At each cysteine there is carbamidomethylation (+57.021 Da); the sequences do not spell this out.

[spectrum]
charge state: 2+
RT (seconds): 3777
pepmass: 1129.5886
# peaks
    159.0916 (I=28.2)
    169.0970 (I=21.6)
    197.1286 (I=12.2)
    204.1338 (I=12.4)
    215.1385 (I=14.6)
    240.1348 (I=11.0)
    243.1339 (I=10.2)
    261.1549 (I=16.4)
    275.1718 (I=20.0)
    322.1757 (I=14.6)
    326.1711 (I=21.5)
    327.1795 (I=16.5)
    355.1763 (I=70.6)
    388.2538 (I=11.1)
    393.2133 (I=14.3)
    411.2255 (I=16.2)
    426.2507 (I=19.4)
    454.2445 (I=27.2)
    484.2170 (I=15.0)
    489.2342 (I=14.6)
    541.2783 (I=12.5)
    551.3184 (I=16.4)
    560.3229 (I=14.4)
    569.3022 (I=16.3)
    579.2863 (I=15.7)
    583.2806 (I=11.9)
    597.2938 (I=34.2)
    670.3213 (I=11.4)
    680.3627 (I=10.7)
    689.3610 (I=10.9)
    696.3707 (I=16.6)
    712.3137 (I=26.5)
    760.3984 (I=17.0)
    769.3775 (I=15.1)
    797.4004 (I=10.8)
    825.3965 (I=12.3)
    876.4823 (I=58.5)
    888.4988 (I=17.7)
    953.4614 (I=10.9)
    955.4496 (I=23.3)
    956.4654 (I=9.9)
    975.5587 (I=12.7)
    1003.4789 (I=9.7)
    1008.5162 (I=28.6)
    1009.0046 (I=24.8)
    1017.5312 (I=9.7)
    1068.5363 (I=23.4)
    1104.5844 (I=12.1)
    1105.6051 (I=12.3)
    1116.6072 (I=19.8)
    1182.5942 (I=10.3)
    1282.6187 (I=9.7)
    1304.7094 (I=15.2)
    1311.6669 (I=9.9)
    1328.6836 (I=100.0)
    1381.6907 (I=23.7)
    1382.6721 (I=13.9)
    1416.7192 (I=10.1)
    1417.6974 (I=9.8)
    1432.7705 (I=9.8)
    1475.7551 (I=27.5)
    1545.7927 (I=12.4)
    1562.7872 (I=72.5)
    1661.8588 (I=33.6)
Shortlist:
* ELPAWVSFPDVEKAEWLNK: 0.90
Modified residues: none
Chemical formula: C107H156N24O30
Calculated mass: 2257.1419 Da
Precursor error: +9.2 ppm
Share of listed intensity explained: 50%
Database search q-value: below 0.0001
Protein match: Extended synaptotagmin-1 (ESYT1, Q9BSJ8)
Order not shown by the fragments: E1-L2, P3-A4, P9-D10, W16-L17, N18-K19
Annotated peaks:
159.09: W immonium
169.10: int(PA)
215.14: a2
243.13: b2
261.15: y2
322.18: b3-H2O
355.18: int(PAW)
393.21: b4-H2O
411.23: b4
454.24: int(PAWV)
541.28: int(PAWVS)
560.32: y4
579.29: b5-H2O
689.36: y5
696.37: b6
760.40: y6
888.50: y7
1008.52: y17(2+)
1017.53: y8
1116.61: y9
1311.67: y11-NH3
1328.68: y11
1475.76: y12
1562.79: y13
1661.86: y14

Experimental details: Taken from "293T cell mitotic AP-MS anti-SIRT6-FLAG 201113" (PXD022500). The sample originates from Homo sapiens. The sample: strain: HEK293T; material: cells; treatment: paclitaxel (mitotic arrest); time: mitosis; medium: DMEM with 10% fetal bovine serum; extract: anti-FLAG immunoprecipitation, in-gel digest. Proteins were subjected to digestion with trypsin. MS instrument: Q Exactive HF | fragmentation: HCD.